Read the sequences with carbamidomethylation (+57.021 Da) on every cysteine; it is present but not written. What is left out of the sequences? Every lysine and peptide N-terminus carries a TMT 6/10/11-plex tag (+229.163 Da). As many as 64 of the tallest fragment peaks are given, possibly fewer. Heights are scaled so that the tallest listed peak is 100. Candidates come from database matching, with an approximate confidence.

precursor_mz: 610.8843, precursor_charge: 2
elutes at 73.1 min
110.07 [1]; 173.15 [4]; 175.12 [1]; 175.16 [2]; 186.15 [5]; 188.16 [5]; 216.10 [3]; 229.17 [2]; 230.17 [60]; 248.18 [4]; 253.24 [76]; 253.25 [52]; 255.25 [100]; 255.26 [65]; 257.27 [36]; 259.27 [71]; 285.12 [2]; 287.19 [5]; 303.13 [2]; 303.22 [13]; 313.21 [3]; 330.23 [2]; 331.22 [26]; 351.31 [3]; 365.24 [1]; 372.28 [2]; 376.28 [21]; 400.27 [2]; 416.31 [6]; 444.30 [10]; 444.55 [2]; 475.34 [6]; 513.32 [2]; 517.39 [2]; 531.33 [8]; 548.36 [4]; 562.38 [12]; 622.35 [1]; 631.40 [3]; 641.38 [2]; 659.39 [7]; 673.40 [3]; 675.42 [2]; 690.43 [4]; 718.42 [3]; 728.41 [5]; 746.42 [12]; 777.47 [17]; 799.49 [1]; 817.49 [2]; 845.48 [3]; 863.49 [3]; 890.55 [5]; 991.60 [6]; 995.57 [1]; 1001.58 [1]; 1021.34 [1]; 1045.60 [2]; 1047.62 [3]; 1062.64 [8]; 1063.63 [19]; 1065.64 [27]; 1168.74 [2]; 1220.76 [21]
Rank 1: TISQSVK
Probability correct: 99%
Molecular formula: C48[13C]8H99N11[15N]2O16; Mass error: -0.1 ppm; Explained intensity: 32%; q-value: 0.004; Protein: Mitochondrial import inner membrane translocase subunit TIM44 (MGAL_10B046985, A0A8B6H3K7); Position in protein: 13-19; Species: Mytilus galloprovincialis; Residues whose order the peaks leave open: none
Labelled peaks:
* 230.17 = whole tag
* 285.12 = internal SQS-H2O
* 303.13 = internal SQS
* 303.22 = a1
* 331.22 = b1
* 376.28 = y1
* 416.31 = a2
* 444.30 = b2
* 475.34 = y2
* 513.32 = b3-H2O
* 531.33 = b3
* 562.38 = y3
* 631.40 = a4
* 641.38 = b4-H2O
* 659.39 = b4
* 673.40 = y4-NH3
* 690.43 = y4
* 718.42 = a5
* 728.41 = b5-H2O
* 746.42 = b5
* 777.47 = y5
* 890.55 = y6
* 1220.76 = prec

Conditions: The analysed material came from Mytilus galloprovincialis. Protease: trypsin. MS used: LTQ Orbitrap Elite.